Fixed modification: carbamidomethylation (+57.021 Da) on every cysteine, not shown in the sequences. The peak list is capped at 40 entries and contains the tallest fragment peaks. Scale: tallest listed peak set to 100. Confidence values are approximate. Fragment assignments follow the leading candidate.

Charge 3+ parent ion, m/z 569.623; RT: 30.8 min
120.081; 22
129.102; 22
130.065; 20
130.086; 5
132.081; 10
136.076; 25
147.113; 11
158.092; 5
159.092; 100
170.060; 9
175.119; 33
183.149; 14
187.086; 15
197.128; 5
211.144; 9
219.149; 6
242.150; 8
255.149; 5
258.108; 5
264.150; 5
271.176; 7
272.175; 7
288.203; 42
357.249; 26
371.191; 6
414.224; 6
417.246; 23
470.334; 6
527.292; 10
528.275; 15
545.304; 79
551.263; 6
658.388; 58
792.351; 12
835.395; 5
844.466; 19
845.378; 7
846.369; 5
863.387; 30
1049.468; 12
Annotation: 175.119 [y1 +R]; 288.203 [y2 +I]; 417.246 [y3 +E]; 545.304 [y4 +Q]; 658.388 [y5 +L]; 844.466 [y6 +W]; 792.351 [b7]; 863.387 [b8 +A]; 1049.468 [b9 +W]; 158.092 [y1-NH3]; 271.176 [y2-NH3]; 527.292 [y4-H2O]; 528.275 [y4-NH3]; 264.150 [y4-H2O^2]; 414.224 [y6-NH3^2]; 845.378 [b8-H2O]; 846.369 [b8-NH3]; 835.395 [a8]; 242.150 [LQ internal]; 258.108 [QE internal]; 371.191 [LQE internal]; 120.081 [imm(F)]; 159.092 [imm(W)]
Putative peptide: KFNEESGAWLQEIR
How sure: confident
Modified residues: none | Molecular formula: C76H115N21O24 | Calculated mass: 1705.8424 Da | Explained intensity: 72% | From protein: Chaperone SurA (surA, B6EL50) | Location: 405-418 | Order not fixed by the main ion series: K1-G7

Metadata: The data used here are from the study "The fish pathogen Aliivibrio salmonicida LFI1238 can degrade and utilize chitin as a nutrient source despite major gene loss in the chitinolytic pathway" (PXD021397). Organism of origin: Aliivibrio salmonicida LFI1238. Experimental condition: strain: LFI1238; medium: minimal medium with 1% beta-chitin as sole carbon source; time: mid-exponential phase. Enzyme: trypsin. The measurements used Q Exactive as the mass spectrometer and HCD for fragmentation.